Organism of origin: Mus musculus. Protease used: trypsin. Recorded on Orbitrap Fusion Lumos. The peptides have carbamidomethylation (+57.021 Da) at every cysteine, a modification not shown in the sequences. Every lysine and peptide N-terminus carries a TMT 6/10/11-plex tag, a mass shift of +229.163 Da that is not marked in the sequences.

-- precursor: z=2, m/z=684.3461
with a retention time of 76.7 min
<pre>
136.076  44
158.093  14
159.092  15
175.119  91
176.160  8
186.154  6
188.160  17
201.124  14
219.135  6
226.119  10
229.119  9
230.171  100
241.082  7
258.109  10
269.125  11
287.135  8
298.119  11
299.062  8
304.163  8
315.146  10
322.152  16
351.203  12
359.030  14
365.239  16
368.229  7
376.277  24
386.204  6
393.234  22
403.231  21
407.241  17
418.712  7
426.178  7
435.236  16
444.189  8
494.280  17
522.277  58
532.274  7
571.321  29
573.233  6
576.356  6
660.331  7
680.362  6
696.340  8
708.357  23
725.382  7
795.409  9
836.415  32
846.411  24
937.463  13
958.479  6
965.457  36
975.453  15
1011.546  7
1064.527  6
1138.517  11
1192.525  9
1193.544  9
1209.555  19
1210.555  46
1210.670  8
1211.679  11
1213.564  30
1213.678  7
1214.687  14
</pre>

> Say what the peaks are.
y1	175.119
y2	304.163
y3	403.231
y4	532.274
y5	660.331
y6	846.411
y7	975.453
b1	393.234
b2	522.277
b3	708.357
b4	836.415
b5	965.457
b6	1064.527
y1-NH3	158.093
y2-NH3	287.135
y3-NH3	386.204
a1	365.239
a2	494.280
a3	680.362
a5	937.463
internal-EV-CO	201.124
internal-EV	229.119
internal-QE	258.109
internal-WQ	315.146
internal-EWQ-H2O	426.178
internal-EWQ	444.189
internal-EWQE	573.233
immonium Y	136.076
immonium W	159.092
whole tag	230.171

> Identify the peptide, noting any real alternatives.
#1 YEWQEVER | 99%

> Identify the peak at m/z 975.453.
You are looking at y7 at m/z 975.453, which corresponds to the last 7 residues (EWQEVER), charge 1+.